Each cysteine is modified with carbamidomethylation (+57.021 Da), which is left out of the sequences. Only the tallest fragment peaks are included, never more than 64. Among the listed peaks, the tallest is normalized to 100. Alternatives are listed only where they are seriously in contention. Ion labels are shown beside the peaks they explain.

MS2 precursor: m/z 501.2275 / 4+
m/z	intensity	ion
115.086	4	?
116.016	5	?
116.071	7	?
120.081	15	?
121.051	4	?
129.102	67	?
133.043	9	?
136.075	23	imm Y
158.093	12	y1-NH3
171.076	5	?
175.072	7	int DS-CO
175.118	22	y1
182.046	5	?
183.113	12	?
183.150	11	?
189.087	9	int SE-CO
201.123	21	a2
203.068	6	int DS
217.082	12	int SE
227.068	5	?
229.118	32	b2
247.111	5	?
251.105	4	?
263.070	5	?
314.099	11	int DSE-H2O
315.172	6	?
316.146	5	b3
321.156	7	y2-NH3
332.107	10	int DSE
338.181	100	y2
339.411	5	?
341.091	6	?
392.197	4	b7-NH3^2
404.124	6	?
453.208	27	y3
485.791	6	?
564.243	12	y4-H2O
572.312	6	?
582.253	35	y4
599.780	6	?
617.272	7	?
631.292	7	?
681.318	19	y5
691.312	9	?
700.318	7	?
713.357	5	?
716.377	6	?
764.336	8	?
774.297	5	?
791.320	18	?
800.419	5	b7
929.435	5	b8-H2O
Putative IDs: {"LDSELKNM[Oxidation]QDMVEDYR": 0.60, "LDSELKNMQDM[Oxidation]VEDYR": 0.35}
Too few site-determining ions to place the modification firmly.
From protein: Keratin, type II cytoskeletal 1 (KRT1, P04264)
Residues: 252-267
Organism: Homo sapiens
Observed mass: 2000.881 Da

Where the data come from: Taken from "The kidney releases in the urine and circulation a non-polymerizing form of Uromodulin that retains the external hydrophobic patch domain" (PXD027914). Sampled organism(s): Homo sapiens. Recorded for this sample: material: urine; method: Orbitrap Exploris 480, FAIMS 3 compensation voltages, 180 min gradient. The protein sample was treated with trypsin for digestion. Ions fragmented via HCD.